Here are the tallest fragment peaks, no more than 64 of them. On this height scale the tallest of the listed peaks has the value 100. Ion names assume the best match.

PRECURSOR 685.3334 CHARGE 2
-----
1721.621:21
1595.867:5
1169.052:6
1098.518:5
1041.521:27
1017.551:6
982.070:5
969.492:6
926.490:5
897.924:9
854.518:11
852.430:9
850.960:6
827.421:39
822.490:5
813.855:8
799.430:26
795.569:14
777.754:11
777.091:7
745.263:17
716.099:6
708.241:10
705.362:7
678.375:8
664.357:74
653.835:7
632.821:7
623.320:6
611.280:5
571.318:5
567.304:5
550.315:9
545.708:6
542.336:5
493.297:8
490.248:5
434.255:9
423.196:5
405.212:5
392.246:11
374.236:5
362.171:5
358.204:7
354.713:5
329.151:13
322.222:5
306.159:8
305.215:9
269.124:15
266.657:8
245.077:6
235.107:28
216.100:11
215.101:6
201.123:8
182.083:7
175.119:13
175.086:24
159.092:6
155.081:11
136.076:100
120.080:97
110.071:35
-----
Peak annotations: immonium F 120.080 | immonium Y 136.076 | y1 182.083 | VD internal 215.101 | tag ion 305.215 | y2 329.151 | VDF internal 362.171 | b1 392.246 | b2 493.297 | b3 550.315 | b4 664.357 | a5 799.430 | b5 827.421 | b6 926.490 | b7 1041.521
Putative IDs:
  (tmtpro)-STGNYVDFY (99%)
Modified residues: a TMTpro tag on the N-terminus | Calculated monoisotopic mass: 1368.6522 Da | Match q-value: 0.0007 | Specificity: one end was not made by the enzyme | Stretches of unproven order: none

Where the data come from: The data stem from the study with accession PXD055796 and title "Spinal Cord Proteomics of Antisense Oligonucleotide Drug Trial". Sample: Homo sapiens. Experimental condition: run type: fraction series; material: spinal cord tissue; extract: high-pH reversed-phase peptide fraction; fraction: 60. The proteins were cleaved with trypsin. Fragmentation was carried out by HCD, with Orbitrap Astral as the instrument.